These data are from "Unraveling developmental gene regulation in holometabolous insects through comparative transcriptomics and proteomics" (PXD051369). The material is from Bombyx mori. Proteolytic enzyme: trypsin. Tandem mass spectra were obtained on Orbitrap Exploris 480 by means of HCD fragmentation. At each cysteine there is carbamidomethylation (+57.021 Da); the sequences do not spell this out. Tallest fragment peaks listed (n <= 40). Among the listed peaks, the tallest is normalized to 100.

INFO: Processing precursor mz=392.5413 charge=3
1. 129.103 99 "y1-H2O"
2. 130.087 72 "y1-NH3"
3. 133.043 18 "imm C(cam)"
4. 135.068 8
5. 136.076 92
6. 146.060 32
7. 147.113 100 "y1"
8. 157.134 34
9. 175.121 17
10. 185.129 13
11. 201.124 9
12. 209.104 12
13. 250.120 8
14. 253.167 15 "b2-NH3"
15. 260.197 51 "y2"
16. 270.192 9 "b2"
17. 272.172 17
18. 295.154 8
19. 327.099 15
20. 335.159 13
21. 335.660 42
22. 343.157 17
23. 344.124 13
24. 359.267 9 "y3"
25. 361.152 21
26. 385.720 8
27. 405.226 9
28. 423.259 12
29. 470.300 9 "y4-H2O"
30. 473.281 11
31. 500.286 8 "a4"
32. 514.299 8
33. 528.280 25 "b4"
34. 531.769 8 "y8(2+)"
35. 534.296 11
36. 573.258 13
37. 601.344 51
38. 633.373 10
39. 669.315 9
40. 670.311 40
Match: IREECEVLK (99%)
Modified residues: only the fixed ones
Chemical formula: C49H86N14O17S
Error: +0.4 ppm
Explained intensity: 43%
Bonds covered: 6 of 8
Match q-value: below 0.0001
Neutral mass: 1174.602 Da
Residues whose order the peaks leave open: C5-E6